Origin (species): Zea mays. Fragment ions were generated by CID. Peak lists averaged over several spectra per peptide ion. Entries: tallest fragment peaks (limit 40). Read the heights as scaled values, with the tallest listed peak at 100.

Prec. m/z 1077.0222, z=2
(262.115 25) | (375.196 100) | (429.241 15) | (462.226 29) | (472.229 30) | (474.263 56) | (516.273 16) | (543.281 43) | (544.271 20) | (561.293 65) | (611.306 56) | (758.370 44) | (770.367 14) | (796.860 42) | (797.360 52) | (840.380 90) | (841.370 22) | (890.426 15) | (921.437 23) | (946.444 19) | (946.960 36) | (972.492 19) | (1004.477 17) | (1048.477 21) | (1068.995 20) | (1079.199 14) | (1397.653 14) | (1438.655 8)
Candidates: {"FNIVSPGADMSIYFPHTEK": 0.90}
Monoisotopic mass: 2152.0299 Da; Bonds covered: 8 of 18; Order not fixed by the main ion series: F1-N2, P6-G7, A8-I12, P15-K19
Fragment matches:
611.31  y(5)
758.37  y(6)
921.44  y(7)
1438.66  y(12)
796.86  y(14)²⁺
840.38  y(15)²⁺
946.44  y(17)²⁺
262.12  b(2)
375.20  b(3)
474.26  b(4)
561.29  b(5)
543.28  b(5)-H2O
544.27  b(5)-NH3
797.36  y(14)²⁺ isotope
946.96  y(17)²⁺ isotope